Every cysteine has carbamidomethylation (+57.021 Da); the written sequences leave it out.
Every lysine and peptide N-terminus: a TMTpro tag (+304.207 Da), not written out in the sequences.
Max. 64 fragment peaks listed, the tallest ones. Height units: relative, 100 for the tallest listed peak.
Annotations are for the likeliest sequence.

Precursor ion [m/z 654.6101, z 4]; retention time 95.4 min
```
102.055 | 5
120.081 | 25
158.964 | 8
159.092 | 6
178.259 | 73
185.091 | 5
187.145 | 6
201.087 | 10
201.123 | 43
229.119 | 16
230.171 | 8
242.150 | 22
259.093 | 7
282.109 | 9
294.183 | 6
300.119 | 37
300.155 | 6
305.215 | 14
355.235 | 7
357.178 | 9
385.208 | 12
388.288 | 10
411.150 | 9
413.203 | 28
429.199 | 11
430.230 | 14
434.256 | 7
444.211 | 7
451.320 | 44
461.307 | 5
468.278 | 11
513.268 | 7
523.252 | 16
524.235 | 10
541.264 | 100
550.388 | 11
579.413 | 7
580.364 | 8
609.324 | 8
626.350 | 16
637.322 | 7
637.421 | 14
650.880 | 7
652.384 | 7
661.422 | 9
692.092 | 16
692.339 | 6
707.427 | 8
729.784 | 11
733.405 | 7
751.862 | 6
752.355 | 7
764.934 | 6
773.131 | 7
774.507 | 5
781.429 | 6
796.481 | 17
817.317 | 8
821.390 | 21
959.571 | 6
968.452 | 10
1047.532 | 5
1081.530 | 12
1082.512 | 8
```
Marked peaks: immonium E at 102.06, immonium F at 120.08, cleaved tag at 305.22, b1 at 434.26, y1 at 451.32, y2 at 550.39, y3 at 637.42, b3 at 692.34, b4 at 821.39, b5 at 968.45
Candidates: {"EEEEFNTGPLSVLTQSVK": 0.90}
Modified residues: only the fixed ones
Formula: C103[13C]14H189N23[15N]4O39
Theoretical neutral mass: 2614.3987 Da
Precursor mass error: +4.8 ppm
Matched intensity: 18%
Protein: Small nuclear ribonucleoprotein Sm D2 (Snrpd2, P62317)
Protein positions: 20-37
Protein's organism: Mus musculus
Order not shown by the fragments: N6-Q15

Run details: The specimen is from Mus musculus. Conditions of this sample: material: heart. Cleaved with trypsin. Setup: Orbitrap Fusion Lumos, HCD.